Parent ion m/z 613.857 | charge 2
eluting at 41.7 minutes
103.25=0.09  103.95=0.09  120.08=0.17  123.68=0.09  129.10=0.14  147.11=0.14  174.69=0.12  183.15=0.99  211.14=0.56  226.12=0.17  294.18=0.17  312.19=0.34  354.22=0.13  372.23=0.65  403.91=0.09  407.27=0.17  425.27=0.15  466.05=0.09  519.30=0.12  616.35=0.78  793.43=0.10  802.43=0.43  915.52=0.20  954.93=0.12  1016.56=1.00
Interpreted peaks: y1 +K 147.11; y3 +PQ 372.23; y4 +F 519.30; y5 +P 616.35; y6 +W 802.43; y7 +L 915.52; y8 +T 1016.56; b2 +PI 211.14; b3 +T 312.19; b4 +L 425.27; y1-H2O 129.10; y3-H2O 354.22; b3-H2O 294.18; b4-H2O 407.27; a2 183.15; int(PQ) 226.12; immonium F 120.08
Interpretation: PITLWPFPQK [0.99]
Bond coverage: 7 of 9
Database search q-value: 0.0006
Residues whose order the peaks leave open: P1-I2, P8-Q9

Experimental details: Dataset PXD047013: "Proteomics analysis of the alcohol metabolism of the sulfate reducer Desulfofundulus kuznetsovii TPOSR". The biological source of the sample is Desulfofundulus sp. TPOSR. Recorded for this sample: strain: TPOSR (DSM 110707); genome: GCF_011393055.1; material: cells; treatment: lactate (20 mM) as electron donor; time: mid-exponential phase. The digestion used trypsin. Spectra from Orbitrap Exploris 480, fragmentation method HCD.